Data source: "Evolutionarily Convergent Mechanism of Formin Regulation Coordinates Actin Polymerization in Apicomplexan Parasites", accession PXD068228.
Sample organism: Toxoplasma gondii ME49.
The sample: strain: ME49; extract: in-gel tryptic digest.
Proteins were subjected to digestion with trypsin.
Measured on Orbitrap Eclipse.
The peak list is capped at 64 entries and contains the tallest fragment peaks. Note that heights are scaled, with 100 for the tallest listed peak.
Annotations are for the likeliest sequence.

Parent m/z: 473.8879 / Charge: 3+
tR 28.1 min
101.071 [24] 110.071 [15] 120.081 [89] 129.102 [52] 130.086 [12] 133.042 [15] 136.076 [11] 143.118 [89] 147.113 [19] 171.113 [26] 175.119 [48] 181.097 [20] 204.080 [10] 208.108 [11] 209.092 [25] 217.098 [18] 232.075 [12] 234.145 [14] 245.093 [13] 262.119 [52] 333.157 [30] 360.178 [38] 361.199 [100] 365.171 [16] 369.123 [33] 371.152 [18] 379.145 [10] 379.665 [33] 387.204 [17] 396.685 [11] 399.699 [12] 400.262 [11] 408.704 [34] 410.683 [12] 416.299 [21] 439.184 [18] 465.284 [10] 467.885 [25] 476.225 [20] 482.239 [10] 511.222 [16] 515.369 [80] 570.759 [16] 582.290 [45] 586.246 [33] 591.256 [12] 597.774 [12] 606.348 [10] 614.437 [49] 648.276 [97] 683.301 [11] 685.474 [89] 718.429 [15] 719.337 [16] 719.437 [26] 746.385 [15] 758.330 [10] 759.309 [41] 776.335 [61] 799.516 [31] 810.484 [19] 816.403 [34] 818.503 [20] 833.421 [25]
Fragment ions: y1 = 147.113, y2 = 234.145, y6 = 582.290, y7 2+ = 360.178, y8 = 816.403, y8 2+ = 408.704, y9 2+ = 482.239, y11 2+ = 597.774, y1-H2O = 129.102, y1-NH3 = 130.086, y8-H2O 2+ = 399.699, b2-H2O = 208.108, b2-NH3 = 209.092, b3-NH3 = 369.123, b5-H2O = 586.246, b6-H2O = 683.301, b7-H2O 2+ = 410.683, b10-H2O 2+ = 511.222, a1 = 101.071, parent-H2O 3+ = 467.885, int C(cam)AF = 379.145, imm. H = 110.071, imm. F = 120.081, imm. C(cam) = 133.042
Candidates:
  QPC(cam)AFPHGSGFSK [99%]
Mods: carbamidomethylation on C3; Chemical formula: C63H90N18O18S; Theoretical neutral mass: 1418.6401 Da; Error: +1.2 ppm; Backbone bonds with an ion: 7 of 12; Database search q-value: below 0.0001; Source protein: Uncharacterized protein (TGME49_235380, S8EZW4); Species: Toxoplasma gondii
Likely also present: FNAVVLKR, 2+, precursor 473.80. Ions: y1 = 175.119, b2 = 262.119, b3 = 333.157, y3 = 416.299, y4 = 515.369, y5 = 614.437, y6 = 685.474, y7 = 799.516